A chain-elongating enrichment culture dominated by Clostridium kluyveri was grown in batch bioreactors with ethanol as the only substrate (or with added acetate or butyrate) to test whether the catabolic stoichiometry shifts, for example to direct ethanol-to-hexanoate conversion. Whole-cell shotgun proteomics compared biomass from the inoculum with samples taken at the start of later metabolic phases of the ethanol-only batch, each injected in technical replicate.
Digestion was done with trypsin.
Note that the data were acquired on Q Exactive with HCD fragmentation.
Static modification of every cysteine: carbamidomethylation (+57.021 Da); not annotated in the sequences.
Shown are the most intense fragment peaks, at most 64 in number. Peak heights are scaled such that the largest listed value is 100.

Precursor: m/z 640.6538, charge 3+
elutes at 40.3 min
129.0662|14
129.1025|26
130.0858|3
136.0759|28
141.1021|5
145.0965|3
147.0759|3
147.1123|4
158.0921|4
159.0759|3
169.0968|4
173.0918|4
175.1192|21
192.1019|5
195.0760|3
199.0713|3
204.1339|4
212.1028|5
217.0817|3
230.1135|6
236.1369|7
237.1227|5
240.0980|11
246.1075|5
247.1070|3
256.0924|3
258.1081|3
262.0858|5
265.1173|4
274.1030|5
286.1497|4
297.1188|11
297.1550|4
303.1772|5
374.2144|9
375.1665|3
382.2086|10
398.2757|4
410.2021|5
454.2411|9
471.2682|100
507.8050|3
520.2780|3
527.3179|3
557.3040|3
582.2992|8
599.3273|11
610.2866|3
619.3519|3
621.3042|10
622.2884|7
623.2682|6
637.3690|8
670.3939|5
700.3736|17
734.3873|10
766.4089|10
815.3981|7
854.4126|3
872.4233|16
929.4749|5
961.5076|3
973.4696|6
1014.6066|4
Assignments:
y(1)+ +R: 175.1192
y(2)+ +Q: 303.1772
y(3)+ +A: 374.2144
y(4)+ +P: 471.2682
y(4)++: 236.1369
y(5)+ +Q: 599.3273
y(6)+ +T: 700.3736
y(7)+ +D: 815.3981
y(8)+ +G: 872.4233
y(9)+ +T: 973.4696
b(2)+ +EQ: 258.1081
y(1)-NH3+: 158.0921
y(2)-NH3+: 286.1497
y(4)-NH3+: 454.2411
y(5)-NH3+: 582.2992
y(8)-H2O+: 854.4126
b(2)-H2O+: 240.0980
b(3)-H2O+: 297.1188
b(4)-H2O+: 410.2021
b(6)-H2O+: 637.3690
b(7)-H2O+: 766.4089
b(8)-H2O+: 929.4749
a(2)+: 230.1135
int(PA-CO): 141.1021
int(TG): 159.0759
int(PA): 169.0968
int(DT-H2O): 199.0713
int(DT): 217.0817
int(YT-CO): 237.1227
int(YT-H2O): 247.1070
int(TGD-H2O): 256.0924
int(YT): 265.1173
int(TGD): 274.1030
int(QPA): 297.1550
int(GLKV): 398.2757
int(KVEY): 520.2780
Y immonium: 136.0759
Plausible peptides:
#1 EQGLKVEYTGDTQPAQR (99%)
Formula: C81H130N24O30 | Theoretical neutral mass: 1918.9385 Da | Mass error: +0.6 ppm | Intensity explained: 70% | Measured neutral mass: 1918.940 Da